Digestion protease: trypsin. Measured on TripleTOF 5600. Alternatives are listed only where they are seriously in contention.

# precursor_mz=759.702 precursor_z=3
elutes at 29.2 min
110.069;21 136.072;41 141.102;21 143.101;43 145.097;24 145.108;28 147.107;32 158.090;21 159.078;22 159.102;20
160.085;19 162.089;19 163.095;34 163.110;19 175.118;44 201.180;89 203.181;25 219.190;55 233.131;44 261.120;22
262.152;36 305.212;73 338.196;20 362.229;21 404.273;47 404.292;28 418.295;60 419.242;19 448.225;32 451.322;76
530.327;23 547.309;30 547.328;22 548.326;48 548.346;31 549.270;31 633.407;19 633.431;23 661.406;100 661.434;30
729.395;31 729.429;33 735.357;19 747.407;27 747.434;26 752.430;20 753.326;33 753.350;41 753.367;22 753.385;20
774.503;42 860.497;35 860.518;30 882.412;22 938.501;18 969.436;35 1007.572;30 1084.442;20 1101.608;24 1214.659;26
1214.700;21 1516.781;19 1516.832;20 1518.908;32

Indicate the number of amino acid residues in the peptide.
The peptide is 19 residues long.

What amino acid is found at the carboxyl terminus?
That is arginine (R).

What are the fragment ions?
y1 at 175.12; y2 at 262.15; y5 at 549.27; y7 at 753.35; y8 at 882.41; y9 at 969.44; y10 at 1084.44; b1 at 404.27; b3 at 548.33; b4 at 661.41; b5 at 774.50; y1-NH3 at 158.09; b3-H2O at 530.33; whole tag at 305.21

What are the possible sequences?
1. (itraq8)-VSGLLTGC(cam)TDSEGFTGESR (prob. 99%)

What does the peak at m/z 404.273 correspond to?
The peak at m/z 404.273 is the ion b1, which here means the first residue (V), charge 1+.

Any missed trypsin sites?
No site was missed.